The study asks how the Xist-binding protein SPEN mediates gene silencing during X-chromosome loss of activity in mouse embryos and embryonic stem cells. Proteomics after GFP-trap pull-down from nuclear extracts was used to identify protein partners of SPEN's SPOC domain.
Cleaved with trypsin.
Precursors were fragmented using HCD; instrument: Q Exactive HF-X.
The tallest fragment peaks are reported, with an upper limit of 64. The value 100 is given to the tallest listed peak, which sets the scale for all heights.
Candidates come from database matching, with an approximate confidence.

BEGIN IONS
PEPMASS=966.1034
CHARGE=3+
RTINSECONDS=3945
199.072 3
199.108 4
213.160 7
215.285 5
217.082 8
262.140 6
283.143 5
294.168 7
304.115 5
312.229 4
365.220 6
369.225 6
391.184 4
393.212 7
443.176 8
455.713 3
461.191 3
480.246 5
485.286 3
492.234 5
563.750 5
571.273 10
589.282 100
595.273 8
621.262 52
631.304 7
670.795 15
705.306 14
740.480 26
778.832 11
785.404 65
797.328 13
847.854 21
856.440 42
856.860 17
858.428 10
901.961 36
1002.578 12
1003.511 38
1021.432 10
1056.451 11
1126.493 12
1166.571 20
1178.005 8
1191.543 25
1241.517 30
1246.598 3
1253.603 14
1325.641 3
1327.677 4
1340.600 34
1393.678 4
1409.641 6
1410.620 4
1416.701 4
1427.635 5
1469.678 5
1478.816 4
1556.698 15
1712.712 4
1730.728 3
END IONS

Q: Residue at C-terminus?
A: Lysine, written K.

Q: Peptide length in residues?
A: Peptide length = 25 residues.

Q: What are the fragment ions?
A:
- y2, 262.140
- y3, 391.184
- y4, 492.234
- y5, 589.282
- y7, 785.404
- y8, 856.440
- y9, 1003.511
- y10, 1166.571
- y11, 1253.603
- y13, 1469.678
- y14, 1556.698
- b2, 294.168
- b3, 480.246
- b4, 595.273
- b6, 797.328
- b7++, 455.713
- b9, 1126.493
- b9++, 563.750
- b10, 1241.517
- b10++, 621.262
- b11, 1340.600
- b11++, 670.795
- b12, 1427.635
- b13++, 778.832
- b15, 1730.728
- b18++, 1056.451
- y5-H2O, 571.273
- b12-H2O++, 705.306
- b15-H2O, 1712.712
- b15-H2O++, 856.860
- TD-H2O internal, 199.072
- PT internal, 199.108
- TD internal, 217.082
- SES internal, 304.115
- APVP internal, 365.220
- PTED internal, 443.176

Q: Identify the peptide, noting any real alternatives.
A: {"RHWDSDLTDDVSESSYFAPVPTEDK": "99%"}

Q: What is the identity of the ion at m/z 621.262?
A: m/z 621.262: b10++, the first 10 residues (RHWDSDLTDD), charge 2+.

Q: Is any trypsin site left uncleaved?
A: 1; cleavage was missed after R1.

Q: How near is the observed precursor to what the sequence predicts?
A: From the calculated m/z, 966.1018, an error of +1.7 ppm follows.

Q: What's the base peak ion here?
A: At m/z 589.282 the ion is y5, which denotes the last 5 residues (PTEDK), charge 1+.